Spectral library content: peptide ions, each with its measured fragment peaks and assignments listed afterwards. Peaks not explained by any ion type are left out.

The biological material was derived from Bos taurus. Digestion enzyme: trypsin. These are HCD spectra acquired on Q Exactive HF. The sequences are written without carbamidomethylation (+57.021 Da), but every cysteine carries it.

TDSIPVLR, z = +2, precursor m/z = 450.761
175.1189 100 y1
288.2041 36 y2
387.2700 33 y3
484.3229 47 y4
613.3314 29 b6
684.4520 19 y6
Chance of being right: 0.98